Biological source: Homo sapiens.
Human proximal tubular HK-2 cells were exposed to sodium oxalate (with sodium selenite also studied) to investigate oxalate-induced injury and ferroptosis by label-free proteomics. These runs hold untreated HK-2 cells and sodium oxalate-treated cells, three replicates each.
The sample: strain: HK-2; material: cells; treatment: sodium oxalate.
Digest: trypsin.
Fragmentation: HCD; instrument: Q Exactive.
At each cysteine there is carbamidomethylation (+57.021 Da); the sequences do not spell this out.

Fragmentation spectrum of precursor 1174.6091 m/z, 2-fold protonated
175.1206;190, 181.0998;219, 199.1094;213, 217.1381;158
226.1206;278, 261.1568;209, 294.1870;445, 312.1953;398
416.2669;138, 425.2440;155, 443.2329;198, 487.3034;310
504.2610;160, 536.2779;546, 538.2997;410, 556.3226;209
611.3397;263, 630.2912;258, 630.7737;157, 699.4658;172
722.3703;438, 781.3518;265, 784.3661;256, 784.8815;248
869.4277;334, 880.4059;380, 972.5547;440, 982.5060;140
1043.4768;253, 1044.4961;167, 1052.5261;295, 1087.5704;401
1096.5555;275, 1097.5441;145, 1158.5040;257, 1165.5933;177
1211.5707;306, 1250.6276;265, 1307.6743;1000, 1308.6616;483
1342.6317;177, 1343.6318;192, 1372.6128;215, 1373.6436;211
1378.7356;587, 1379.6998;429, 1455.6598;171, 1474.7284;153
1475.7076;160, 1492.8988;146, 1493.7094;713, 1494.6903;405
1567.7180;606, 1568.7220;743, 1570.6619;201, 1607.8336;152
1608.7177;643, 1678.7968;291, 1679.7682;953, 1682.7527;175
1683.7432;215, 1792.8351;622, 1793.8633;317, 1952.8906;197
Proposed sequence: MLPTIIADN[+0.9840]AGYDSADLVAQLR
Confidence in the match: 65%
Measured neutral mass: 2347.204 Da
Interpreted peaks: 1307.6743 = y(12); 1679.7682 = y(16); 1493.7094 = y(14); 972.5547 = y(9); 538.2997 = b(5)-H2O; 1087.5704 = y(10); 312.1953 = LPT internal; 487.3034 = y(4); 1052.5261 = y(20)^2+; 1250.6276 = y(11); 611.3397 = PTIIAD internal; 556.3226 = b(5); 443.2329 = b(4); 175.1206 = y(1); 1165.5933 = precursor-H2O^2+; 1475.7076 = y(14)-H2O; 217.1381 = a(2); 416.2669 = y(3)